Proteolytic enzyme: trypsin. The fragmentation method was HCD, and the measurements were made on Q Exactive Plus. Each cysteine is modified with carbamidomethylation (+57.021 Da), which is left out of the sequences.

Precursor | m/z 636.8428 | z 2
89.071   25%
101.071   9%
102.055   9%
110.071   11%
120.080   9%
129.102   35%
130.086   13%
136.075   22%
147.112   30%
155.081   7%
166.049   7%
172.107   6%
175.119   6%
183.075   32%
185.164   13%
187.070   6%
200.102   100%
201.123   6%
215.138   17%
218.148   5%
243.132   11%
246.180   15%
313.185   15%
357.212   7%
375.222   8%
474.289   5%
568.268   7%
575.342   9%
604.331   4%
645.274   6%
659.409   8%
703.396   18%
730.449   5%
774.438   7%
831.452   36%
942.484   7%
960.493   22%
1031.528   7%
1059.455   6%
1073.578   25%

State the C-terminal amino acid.
K (lysine).

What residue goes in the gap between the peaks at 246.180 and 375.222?
Subtraction gives 129.042, which matches the residue mass of glutamate (E) (129.043).

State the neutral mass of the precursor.
The calculation (m/z − 1.00728) × 2 returns 1271.671 Da.

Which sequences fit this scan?
AQLEGAGATVEVK
P(correct): 99%

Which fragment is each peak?
147.112: y1; 246.180: y2; 375.222: y3; 474.289: y4; 575.342: y5; 703.396: y7; 774.438: y8; 831.452: y9; 960.493: y10; 1073.578: y11; 200.102: b2; 313.185: b3; 129.102: y1-H2O; 130.086: y1-NH3; 357.212: y3-H2O; 942.484: y10-H2O; 183.075: b2-NH3; 172.107: a2; 187.070: int. EG; 201.123: int. TV; 215.138: int. LE-CO; 243.132: int. LE; 101.071: imm(Q); 102.055: imm(E)

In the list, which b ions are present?
b2 and b3.

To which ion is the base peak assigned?
m/z 200.102 = b2; the first 2 residues (AQ), charge 1+.

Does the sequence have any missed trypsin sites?
Count: 0.

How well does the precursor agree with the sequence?
Expected m/z 636.8433; deviation -0.9 ppm.